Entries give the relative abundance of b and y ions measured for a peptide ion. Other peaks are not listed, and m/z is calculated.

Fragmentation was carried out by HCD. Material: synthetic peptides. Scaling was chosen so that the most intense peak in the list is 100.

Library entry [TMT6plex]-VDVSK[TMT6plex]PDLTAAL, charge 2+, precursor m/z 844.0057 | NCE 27
600.355=100 "b7(2+)"
778.458=79 "b11(2+)"
742.940=56 "b10(2+)"
707.421=26 "b9(2+)"
444.266=19 "b2"
656.897=15 "b8(2+)"
329.239=9 "b1"
700.388=7 "y7"
987.624=7 "b5"
1243.746=6 "y10"
543.334=5 "b3"
1144.677=3 "y9"
1358.773=3 "y11"
630.366=2 "b4"
1057.646=1 "y8"

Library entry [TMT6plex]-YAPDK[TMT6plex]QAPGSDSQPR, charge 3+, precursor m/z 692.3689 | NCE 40
487.262=100 "y4"
843.396=52 "y8"
393.234=51 "b1"
464.271=43 "b2"
700.378=40 "y11(2+)"
581.337=36 "b6(2+)"
676.350=35 "b4"
616.856=26 "b7(2+)"
914.433=22 "y9"
272.172=21 "y2"
794.922=19 "b11(2+)"
806.418=19 "y13(2+)"
175.119=16 "y1"
517.308=16 "b5(2+)"
841.937=12 "y14(2+)"
746.343=9 "y7"
1042.491=7 "y10"
400.230=6 "y3"
689.321=4 "y6"
693.893=4 "b9(2+)"
950.994=4 "b14(2+)"
602.289=3 "y5"
838.438=3 "b12(2+)"
902.468=3 "b13(2+)"
422.201=2 "y8(2+)"
737.409=2 "b10(2+)"
1161.667=2 "b6"
757.892=1 "y12(2+)"
1033.608=1 "b5"
1232.704=1 "b7"
1399.749=1 "y11"

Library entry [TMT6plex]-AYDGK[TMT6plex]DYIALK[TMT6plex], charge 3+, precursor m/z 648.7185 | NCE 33
683.429=100 "y8(2+)"
554.806=75 "b6(2+)"
579.298=54 "b3"
836.544=29 "y5"
376.276=21 "y1"
560.397=21 "y3"
636.337=21 "b7(2+)"
692.879=18 "b8(2+)"
301.207=14 "b1"
728.398=14 "b9(2+)"
489.360=11 "y2"
673.481=11 "y4"
784.940=11 "b10(2+)"
822.474=11 "y10(2+)"
464.271=7 "b2"
497.292=7 "b5(2+)"
740.942=7 "y9(2+)"

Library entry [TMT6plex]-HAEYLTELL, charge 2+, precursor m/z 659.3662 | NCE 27
537.277=100 "b7(2+)"
1073.547=43 "b7"
843.456=34 "b5"
472.756=31 "b6(2+)"
422.232=28 "b5(2+)"
245.186=27 "y2"
730.372=20 "b4"
593.819=17 "b8(2+)"
365.690=16 "b4(2+)"
944.504=11 "b6"
567.309=10 "b3"
132.102=6 "y1"
374.229=2 "y3"
438.266=2 "b2"
475.276=2 "y4"
1186.631=2 "b8"

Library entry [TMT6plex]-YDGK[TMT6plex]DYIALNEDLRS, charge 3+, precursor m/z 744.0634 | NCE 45
375.235=100 "y3"
519.287=62 "b5(2+)"
508.260=28 "b2"
600.819=22 "b6(2+)"
657.361=15 "b7(2+)"
692.879=11 "b8(2+)"
393.234=10 "b1"
262.151=8 "y2"
1193.616=6 "y10"
490.262=5 "y4"
917.469=5 "y8"
565.282=4 "b3"
461.774=3 "b4(2+)"
733.348=3 "y6"
806.443=3 "b10(2+)"
1037.567=3 "b5"
749.421=2 "b9(2+)"
846.432=2 "y7"
619.305=1 "y5"
861.965=1 "y13(2+)"
928.478=1 "b12(2+)"
1030.553=1 "y9"

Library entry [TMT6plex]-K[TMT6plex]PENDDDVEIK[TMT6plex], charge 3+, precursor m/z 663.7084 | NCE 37
636.827=100 "b7(2+)"
376.276=45 "y1"
750.883=41 "b9(2+)"
521.800=40 "b5(2+)"
579.314=37 "b6(2+)"
489.360=34 "y2"
618.402=34 "y3"
587.428=28 "b1"
717.471=28 "y4"
832.498=20 "y5"
294.218=19 "b1(2+)"
686.361=19 "b8(2+)"
1402.690=19 "y10"
407.265=15 "b3(2+)"
947.525=14 "y6"
807.425=10 "b10(2+)"
1272.647=9 "b7"
1176.595=7 "y8"
464.287=6 "b4(2+)"
1500.758=5 "b9"
1062.552=4 "y7"
342.744=2 "b2(2+)"
701.849=2 "y10(2+)"
1042.593=2 "b5"
1157.620=2 "b6"
1305.637=2 "y9"
1613.842=2 "b10"
927.566=1 "b4"

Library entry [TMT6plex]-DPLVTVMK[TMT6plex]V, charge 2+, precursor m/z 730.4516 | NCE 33
345.197=100 "b1"
1115.706=56 "y8"
671.912=30 "b8(2+)"
806.501=28 "y5"
654.402=18 "b4"
606.385=16 "y3"
555.334=12 "b3"
905.569=12 "y6"
705.453=11 "y4"
475.344=10 "y2"
755.450=10 "b5"
854.518=6 "b6"
985.559=5 "b7"
442.250=3 "b2"
558.357=2 "y8(2+)"

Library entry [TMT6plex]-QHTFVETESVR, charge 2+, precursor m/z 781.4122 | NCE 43
175.119=100 "y1"
358.229=90 "b1"
361.219=46 "y3"
495.288=38 "b2"
591.310=37 "y5"
596.335=30 "b3"
743.404=30 "b4"
1067.537=25 "y9"
486.261=23 "b6(2+)"
720.352=20 "y6"
966.489=19 "y8"
1204.596=18 "y10"
842.472=17 "b5"
971.515=16 "b6"
421.740=14 "b5(2+)"
819.421=11 "y7"
490.262=10 "y4"
536.785=10 "b7(2+)"
274.187=9 "y2"

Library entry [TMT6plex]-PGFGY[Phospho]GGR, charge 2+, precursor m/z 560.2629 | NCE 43
175.119=100 "y1"
588.334=86 "b4"
384.244=48 "b2"
531.313=38 "b3"
793.303=29 "y7"
589.213=27 "y5"
289.162=22 "y3"
232.140=21 "y2"
831.364=21 "b5"
736.281=18 "y6"
888.385=15 "b6"
327.223=3 "b1"

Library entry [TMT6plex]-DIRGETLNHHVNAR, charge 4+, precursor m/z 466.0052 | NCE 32
459.267=100 "y4"
298.667=95 "y5(2+)"
345.197=93 "b1"
506.275=92 "y13(3+)"
564.814=73 "b8(2+)"
633.344=58 "b9(2+)"
596.326=42 "y5"
360.199=32 "y3"
175.119=17 "y1"
1128.621=17 "b8"
367.196=12 "y6(2+)"
507.793=10 "b7(2+)"
624.316=10 "y11(2+)"
468.251=8 "b10(3+)"
501.274=8 "b11(3+)"
451.251=7 "b6(2+)"
468.580=5 "y12(3+)"
539.288=5 "b12(3+)"
246.156=3 "y2"
307.695=3 "b3(2+)"
400.727=3 "b5(2+)"
422.565=3 "b9(3+)"
424.218=3 "y7(2+)"
733.385=3 "y6"

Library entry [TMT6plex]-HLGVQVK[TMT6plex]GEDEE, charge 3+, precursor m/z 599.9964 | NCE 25
610.898=100 "b7(2+)"
382.734=57 "b5(2+)"
703.930=29 "b9(2+)"
636.403=21 "b4"
761.443=21 "b10(2+)"
318.705=14 "b4(2+)"
432.269=14 "b6(2+)"
537.335=14 "b3"
578.194=14 "y5"
639.408=14 "b8(2+)"
825.964=14 "b11(2+)"
935.452=14 "y6"
1034.520=14 "y7"
148.060=7 "y1"
392.130=7 "y3"
581.793=7 "y8(2+)"

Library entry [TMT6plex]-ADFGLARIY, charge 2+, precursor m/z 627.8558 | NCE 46
620.324=100 "b4"
416.234=55 "b2"
733.408=37 "b5"
839.477=35 "y7"
563.303=26 "b3"
804.445=15 "b6"
301.207=12 "b1"
692.409=5 "y6"
182.081=4 "y1"
295.165=4 "y2"
451.266=4 "y3"
480.777=4 "b7(2+)"
522.303=4 "y4"
954.504=4 "y8"
635.388=1 "y5"

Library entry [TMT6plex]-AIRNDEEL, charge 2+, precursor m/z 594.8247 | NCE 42
400.235=100 "b5(2+)"
414.291=35 "b2"
301.207=28 "b1"
464.756=20 "b6(2+)"
132.102=15 "y1"
529.277=13 "b7(2+)"
342.721=10 "b4(2+)"
799.462=5 "b5"
775.358=4 "y6"
888.442=4 "y7"